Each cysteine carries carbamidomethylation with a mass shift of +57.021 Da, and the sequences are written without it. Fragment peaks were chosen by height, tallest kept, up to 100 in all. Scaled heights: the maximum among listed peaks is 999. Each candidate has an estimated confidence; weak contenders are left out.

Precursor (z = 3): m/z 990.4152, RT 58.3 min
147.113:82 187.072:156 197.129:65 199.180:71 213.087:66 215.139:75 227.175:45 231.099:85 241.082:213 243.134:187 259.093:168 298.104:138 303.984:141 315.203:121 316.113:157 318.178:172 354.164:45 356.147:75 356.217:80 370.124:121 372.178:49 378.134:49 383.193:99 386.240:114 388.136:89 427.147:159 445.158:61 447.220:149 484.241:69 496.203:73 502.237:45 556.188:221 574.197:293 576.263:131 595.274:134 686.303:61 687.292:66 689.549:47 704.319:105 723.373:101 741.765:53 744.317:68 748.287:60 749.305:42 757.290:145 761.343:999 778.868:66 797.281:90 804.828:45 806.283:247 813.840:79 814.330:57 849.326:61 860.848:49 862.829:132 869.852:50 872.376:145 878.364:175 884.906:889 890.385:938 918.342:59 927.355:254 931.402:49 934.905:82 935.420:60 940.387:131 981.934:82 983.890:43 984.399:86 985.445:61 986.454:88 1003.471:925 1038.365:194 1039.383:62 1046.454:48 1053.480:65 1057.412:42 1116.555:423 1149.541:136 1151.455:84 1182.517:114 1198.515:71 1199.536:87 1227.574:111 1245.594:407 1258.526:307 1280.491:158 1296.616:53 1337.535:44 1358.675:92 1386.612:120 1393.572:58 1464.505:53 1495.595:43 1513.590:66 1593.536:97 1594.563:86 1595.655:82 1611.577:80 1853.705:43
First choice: EEEGEPEEKS[Phospho]EEEIEIIEGQEEGNK, probability 0.95
Modified residues: phosphorylation on S10 | Molecular formula: C118H186N29O58P | Monoisotopic mass: 2968.2234 Da | Explained intensity: 69% | Neutral mass: 2968.224 Da | Residues the ladder does not order: P6-E12, G23-N24
Ions assigned: y1 = 147.113 | y3 = 318.178 | y4 = 447.220 | y5 = 576.263 | y6 = 704.319 | y7 = 761.343 | y8 = 890.385 | y9 = 1003.471 | y9++ = 502.237 | y10 = 1116.555 | y11 = 1245.594 | y12 = 1358.675 | y20++ = 1198.515 | b2 = 259.093 | b3 = 388.136 | b4 = 445.158 | b5 = 574.197 | b12++ = 741.765 | b13 = 1611.577 | b13++ = 806.283 | b14++ = 862.829 | b15 = 1853.705 | b15++ = 927.355 | b16++ = 983.890 | y6-H2O = 686.303 | y6-NH3 = 687.292 | y7-NH3 = 744.317 | y8-H2O = 872.376 | y9-NH3 = 986.454 | y11-H2O = 1227.574 | y20-H3PO4++ = 1149.541 | b2-H2O = 241.082 | b3-H2O = 370.124 | b4-H2O = 427.147 | b5-H2O = 556.188 | b12-H2O = 1464.505 | b13-H3PO4 = 1513.590 | b13-H2O = 1593.536 | b13-H3PO4++ = 757.290 | b13-H2O++ = 797.281 | b14-H3PO4++ = 813.840 | b15-H3PO4++ = 878.364 | b15-H2O++ = 918.342 | b16-H3PO4++ = 934.905 | a2 = 231.099 | p-H2O+++ = 984.399 | EG internal = 187.072 | II-CO internal = 199.180 | EI-CO internal = 215.139 | II internal = 227.175 | EI internal = 243.134 | EEG-H2O internal = 298.104 | EEG internal = 316.113 | EEI-H2O internal = 354.164 | EPE internal = 356.147 | IEI internal = 356.217 | EEI internal = 372.178 | PEEK internal = 484.241

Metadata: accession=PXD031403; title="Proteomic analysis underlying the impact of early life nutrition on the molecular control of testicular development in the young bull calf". This one is from Bos taurus. Sample details: material: testes parenchyma. The digesting enzyme was trypsin. Spectra were recorded on Q Exactive using HCD fragmentation.